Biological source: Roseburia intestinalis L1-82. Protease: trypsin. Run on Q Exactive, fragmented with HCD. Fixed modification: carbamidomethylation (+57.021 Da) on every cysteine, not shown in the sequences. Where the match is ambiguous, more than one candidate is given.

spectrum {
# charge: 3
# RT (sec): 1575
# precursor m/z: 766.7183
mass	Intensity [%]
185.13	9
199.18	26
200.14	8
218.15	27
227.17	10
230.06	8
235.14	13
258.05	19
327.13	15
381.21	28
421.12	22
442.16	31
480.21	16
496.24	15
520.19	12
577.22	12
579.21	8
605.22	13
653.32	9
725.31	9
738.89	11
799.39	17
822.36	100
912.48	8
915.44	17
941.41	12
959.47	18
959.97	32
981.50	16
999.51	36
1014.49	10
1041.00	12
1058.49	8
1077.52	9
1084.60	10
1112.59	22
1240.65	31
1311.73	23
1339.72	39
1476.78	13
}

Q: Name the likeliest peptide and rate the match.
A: IIDARDDLSIQVHPNDDYAK
Certainty: 99%

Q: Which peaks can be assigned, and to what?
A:
m/z 199.18: a2
m/z 200.14: y2-H2O
m/z 218.15: y2
m/z 227.17: b2
m/z 327.13: int. PND
m/z 381.21: y3
m/z 442.16: int. PNDD
m/z 480.21: y8^2+
m/z 496.24: y4
m/z 605.22: int. PNDDY
m/z 725.31: y6
m/z 738.89: b13^2+
m/z 799.39: b7
m/z 822.36: y7
m/z 912.48: b8
m/z 941.41: y8-H2O
m/z 959.47: b17^2+
m/z 959.97: b17^2+ M+1
m/z 981.50: b9-H2O
m/z 999.51: b9
m/z 1041.00: b18^2+
m/z 1058.49: y9
m/z 1084.60: a10
m/z 1112.59: b10
m/z 1240.65: b11
m/z 1311.73: a12
m/z 1339.72: b12
m/z 1476.78: b13

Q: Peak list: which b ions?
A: b2, b7, b8, b9, b10, b11, b12, b13, b17 and b18.

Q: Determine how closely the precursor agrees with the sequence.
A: +1.9 ppm, based on a calculated m/z of 766.7169.

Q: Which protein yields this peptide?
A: Beta-glucosidase (bglA, A0AAQ2Z6L0), residues 541 to 560 (not unique: other genes encoding it, 1).

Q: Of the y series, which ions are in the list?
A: y2, y3, y4, y6, y7, y8 and y9.